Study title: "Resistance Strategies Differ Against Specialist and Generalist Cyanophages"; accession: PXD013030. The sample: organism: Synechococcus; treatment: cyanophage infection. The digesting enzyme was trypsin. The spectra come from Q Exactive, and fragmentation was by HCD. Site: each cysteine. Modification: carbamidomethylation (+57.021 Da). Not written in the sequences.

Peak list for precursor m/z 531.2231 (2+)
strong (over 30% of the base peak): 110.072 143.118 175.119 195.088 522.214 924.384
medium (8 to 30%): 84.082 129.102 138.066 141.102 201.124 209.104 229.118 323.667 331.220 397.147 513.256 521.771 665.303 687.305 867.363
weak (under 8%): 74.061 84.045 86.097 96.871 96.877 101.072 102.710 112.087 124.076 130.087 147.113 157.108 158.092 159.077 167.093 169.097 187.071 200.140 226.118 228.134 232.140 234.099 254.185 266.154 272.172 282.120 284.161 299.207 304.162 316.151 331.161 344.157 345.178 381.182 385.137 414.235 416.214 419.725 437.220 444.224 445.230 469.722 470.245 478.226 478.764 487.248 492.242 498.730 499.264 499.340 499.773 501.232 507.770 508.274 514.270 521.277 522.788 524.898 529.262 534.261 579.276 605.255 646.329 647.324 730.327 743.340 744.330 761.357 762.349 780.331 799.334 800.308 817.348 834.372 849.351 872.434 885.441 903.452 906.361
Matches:
#1 HGSDMSNASR (strong)
Chemical formula: C39H64N16O17S | Calculated monoisotopic mass: 1060.4356 Da | Precursor error: -3.7 ppm | Intensity explained: 43% | Bond coverage: 6 of 9 | Observed mass: 1060.432 Da | Stretches of unproven order: S6-S9
Fragment assignments: 175.119 = y_1, 534.261 = y_5, 665.303 = y_6, 780.331 = y_7, 867.363 = y_8, 924.384 = y_9, 195.088 = b_2, 282.120 = b_3, 397.147 = b_4, 157.108 = y_1-18, 158.092 = y_1-17, 849.351 = y_8-18, 167.093 = a_2, 159.077 = int(AS), 110.072 = imm(H), 112.087 = imm(R-17)